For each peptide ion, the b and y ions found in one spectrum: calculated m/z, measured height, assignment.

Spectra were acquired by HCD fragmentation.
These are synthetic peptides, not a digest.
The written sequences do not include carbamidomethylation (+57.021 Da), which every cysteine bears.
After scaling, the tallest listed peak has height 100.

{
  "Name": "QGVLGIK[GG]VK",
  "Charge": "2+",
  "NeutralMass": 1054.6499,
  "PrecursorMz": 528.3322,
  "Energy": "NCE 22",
  "m_z": [147.113, 186.087, 246.181, 285.156, 386.258, 398.240, 435.792, 488.319, 601.403, 658.425, 771.509, 810.483, 870.577, 909.552, 927.599],
  "h": [13, 8, 8, 48, 17, 11, 5, 40, 17, 100, 62, 3, 7, 6, 8],
  "ann": ["y(1)", "b(2)", "y(2)", "b(3)", "y(6)²⁺", "b(4)", "y(7)²⁺", "y(3)", "y(4)", "y(5)", "y(6)", "b(7)", "y(7)", "b(8)", "y(8)"]
}

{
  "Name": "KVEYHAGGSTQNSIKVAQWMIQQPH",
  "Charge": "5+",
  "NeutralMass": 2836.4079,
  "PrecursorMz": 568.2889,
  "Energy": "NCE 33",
  "m_z": [156.077, 228.171, 253.130, 255.127, 311.669, 329.171, 357.213, 364.690, 377.189, 381.188, 393.201, 421.711, 465.227, 509.247, 515.751, 520.277, 567.297, 579.781, 590.976, 619.311, 622.331, 633.662, 636.802, 657.336, 680.318, 695.689, 728.373, 736.860, 753.371, 800.908, 842.416, 850.442, 885.960, 929.448, 939.451, 949.990, 1030.495, 1043.029, 1158.554],
  "h": [100, 3, 90, 2, 7, 6, 3, 3, 1, 9, 2, 3, 3, 18, 6, 3, 4, 8, 5, 2, 34, 4, 7, 6, 12, 2, 10, 10, 8, 2, 3, 4, 5, 2, 1, 10, 2, 2, 1],
  "ann": ["y(1)", "b(2)", "y(2)", "y(4)²⁺", "y(5)²⁺", "b(5)²⁺", "b(3)", "b(6)²⁺", "y(6)²⁺", "y(3)", "b(7)²⁺", "b(8)²⁺", "b(9)²⁺", "y(4)", "b(10)²⁺", "b(4)", "b(16)³⁺", "b(11)²⁺", "b(17)³⁺", "y(10)²⁺", "y(5)", "b(18)³⁺", "b(12)²⁺", "b(5)", "b(13)²⁺", "b(19)³⁺", "b(6)", "b(14)²⁺", "y(6)", "b(15)²⁺", "b(8)", "b(16)²⁺", "b(17)²⁺", "b(9)", "y(7)", "b(18)²⁺", "b(10)", "b(19)²⁺", "b(11)"]
}

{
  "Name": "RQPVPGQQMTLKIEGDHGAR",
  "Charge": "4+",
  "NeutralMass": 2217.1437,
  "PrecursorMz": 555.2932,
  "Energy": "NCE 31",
  "m_z": [175.119, 191.614, 220.622, 241.148, 285.167, 289.674, 303.178, 306.646, 318.185, 328.174, 371.167, 382.220, 399.551, 427.709, 440.236, 443.231, 446.243, 481.288, 485.917, 491.757, 511.764, 528.603, 548.299, 555.303, 562.287, 579.962, 598.823, 612.285, 635.362, 639.332, 664.343, 728.372, 741.327, 763.421, 792.402, 820.912, 854.411, 869.439, 889.965, 891.480, 982.506, 1095.591, 1196.638],
  "h": [4, 2, 6, 8, 55, 2, 10, 5, 2, 2, 1, 7, 2, 4, 25, 4, 9, 100, 3, 14, 3, 1, 10, 62, 1, 24, 24, 11, 21, 1, 27, 16, 16, 15, 2, 9, 15, 25, 2, 6, 5, 2, 2],
  "ann": ["y(1)", "b(3)²⁺", "y(4)²⁺", "b(4)²⁺", "b(2)", "b(5)²⁺", "y(3)", "y(6)²⁺", "b(6)²⁺", "y(9)³⁺", "y(7)²⁺", "b(3)", "y(11)³⁺", "y(8)²⁺", "y(4)", "y(12)³⁺", "b(8)²⁺", "b(4)", "y(13)³⁺", "y(9)²⁺", "b(9)²⁺", "y(14)³⁺", "y(10)²⁺", "b(15)³⁺", "b(10)²⁺", "y(16)³⁺", "y(11)²⁺", "y(6)", "b(6)", "b(17)³⁺", "y(12)²⁺", "y(13)²⁺", "y(7)", "b(7)", "y(14)²⁺", "y(15)²⁺", "y(8)", "y(16)²⁺", "b(16)²⁺", "b(8)", "y(9)", "y(10)", "y(11)"]
}

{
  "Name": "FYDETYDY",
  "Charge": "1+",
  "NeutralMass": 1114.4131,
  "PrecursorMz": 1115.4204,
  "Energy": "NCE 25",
  "m_z": [182.081, 297.108, 311.139, 426.166, 460.171, 555.209, 561.219, 656.256, 690.262, 805.289, 819.320, 934.346, 968.352],
  "h": [3, 24, 48, 100, 17, 63, 21, 89, 14, 7, 33, 54, 3],
  "ann": ["y(1)", "y(2)", "b(2)", "b(3)", "y(3)", "b(4)", "y(4)", "b(5)", "y(5)", "y(6)", "b(6)", "b(7)", "y(7)"]
}

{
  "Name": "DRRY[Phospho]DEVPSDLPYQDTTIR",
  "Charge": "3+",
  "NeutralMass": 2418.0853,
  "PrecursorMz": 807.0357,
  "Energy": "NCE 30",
  "m_z": [175.119, 393.650, 458.171, 490.298, 497.254, 507.706, 553.796, 556.232, 599.748, 605.325, 657.262, 703.352, 713.804, 733.384, 762.330, 786.293, 843.862, 896.447, 915.336, 965.404, 993.500, 1014.404, 1106.584, 1221.611, 1308.643, 1313.516, 1405.696, 1426.600, 1633.807],
  "h": [10, 22, 23, 11, 22, 30, 2, 2, 9, 6, 100, 14, 37, 11, 2, 5, 2, 11, 6, 5, 72, 17, 16, 4, 6, 6, 13, 5, 2],
  "ann": ["y(1)", "b(5)²⁺", "b(6)²⁺", "y(4)", "y(8)²⁺", "b(7)²⁺", "y(9)²⁺", "b(8)²⁺", "b(9)²⁺", "y(5)", "b(10)²⁺", "y(12)²⁺", "b(11)²⁺", "y(6)", "b(12)²⁺", "b(5)", "b(13)²⁺", "y(7)", "b(6)", "b(15)²⁺", "y(8)", "b(7)", "y(9)", "y(10)", "y(11)", "b(10)", "y(12)", "b(11)", "y(14)"]
}

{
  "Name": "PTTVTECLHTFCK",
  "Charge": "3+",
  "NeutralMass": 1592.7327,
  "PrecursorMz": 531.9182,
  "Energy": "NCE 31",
  "m_z": [147.113, 199.108, 300.155, 307.143, 346.663, 399.224, 454.212, 483.220, 500.271, 520.247, 547.742, 555.260, 598.265, 644.306, 647.800, 692.318, 698.323, 748.847, 805.403, 965.433, 1094.476, 1195.523, 1294.592],
  "h": [59, 64, 18, 38, 7, 6, 32, 15, 6, 15, 17, 49, 100, 6, 44, 58, 58, 50, 25, 49, 27, 73, 16],
  "ann": ["y(1)", "b(2)", "b(3)", "y(2)", "y(5)²⁺", "b(4)", "y(3)", "y(7)²⁺", "b(5)", "b(9)²⁺", "y(8)²⁺", "y(4)", "y(9)²⁺", "b(11)²⁺", "y(10)²⁺", "y(5)", "y(11)²⁺", "y(12)²⁺", "y(6)", "y(7)", "y(8)", "y(9)", "y(10)"]
}